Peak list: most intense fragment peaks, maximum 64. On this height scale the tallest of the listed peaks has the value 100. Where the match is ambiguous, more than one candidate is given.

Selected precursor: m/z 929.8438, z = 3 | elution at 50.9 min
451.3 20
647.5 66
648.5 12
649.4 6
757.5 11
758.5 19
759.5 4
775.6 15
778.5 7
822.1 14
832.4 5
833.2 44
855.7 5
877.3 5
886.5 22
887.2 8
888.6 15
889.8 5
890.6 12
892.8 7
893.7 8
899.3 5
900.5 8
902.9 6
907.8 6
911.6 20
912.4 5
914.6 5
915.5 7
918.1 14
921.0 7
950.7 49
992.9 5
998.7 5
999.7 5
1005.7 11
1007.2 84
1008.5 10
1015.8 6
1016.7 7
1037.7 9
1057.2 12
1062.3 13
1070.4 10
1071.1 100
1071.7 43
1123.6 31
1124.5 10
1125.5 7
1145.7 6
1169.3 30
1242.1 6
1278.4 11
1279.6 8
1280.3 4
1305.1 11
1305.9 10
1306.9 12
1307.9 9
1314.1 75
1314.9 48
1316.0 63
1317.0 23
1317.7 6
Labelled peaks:
  451.3 y1 +K[+304.2071]
  647.5 y3 +PV
  775.6 y4 +Q
  888.6 y5 +I
  1016.7 y6 +Q
  1145.7 y7 +E
  833.2 y9++ +SK[+304.2071]
  890.6 y10++ +D
  1005.7 y12++ +TE
  1070.4 y13++ +E
  649.4 b3 +[+304.2071]-SEQ
  778.5 b4 +E
  1008.5 b6 +TE
  1123.6 b7 +D
  822.1 b9++ +SK[+304.2071]
  886.5 b10++ +E
  950.7 b11++ +Q
  1007.2 b12++ +I
  1071.1 b13++ +Q
  1169.3 b15++ +PV
  757.5 y4-H2O
  758.5 y4-NH3
  1062.3 b13-H2O++
  648.5 y3 iso1
  759.5 y4-NH3 iso1
  889.8 y5 iso1
  1124.5 b7 iso1
ID: [+304.2071]-SEQETEDSK[+304.2071]EQIQPVK[+304.2071]
P(correct): 99%
Alternatives: nothing close
Modifications: a TMTpro tag on the N-terminus, a TMTpro tag on K9 and a TMTpro tag on K16
Calculated mass: 2786.5120 Da
Share of listed intensity explained: 56%
Backbone bonds with an ion: 10 of 15
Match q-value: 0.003
From protein: Surfeit locus protein 6 homolog (Surf6, Q9VDS6)
Residues: 157-172
Organism: Drosophila melanogaster
Precursor neutral mass: 2786.510 Da

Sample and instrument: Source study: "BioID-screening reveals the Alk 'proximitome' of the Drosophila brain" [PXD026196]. Sample species: Drosophila melanogaster. Streptavidin pull-down of biotinylated proteins from larval brains, on-bead LysC/trypsin digestion, TMTpro labelling, high-pH reversed-phase fractionation; nanoLC C18 on Orbitrap Fusion Lumos, data-dependent SPS-MS3 reporter quantitation. Recorded for this sample: material: larval brain; extract: streptavidin pull-down of biotinylated proteins. Proteolytic enzyme: trypsin. The instrument was Orbitrap Fusion Lumos, and the fragmentation method was CID. Expect fragment mass errors of up to 0.5 m/z.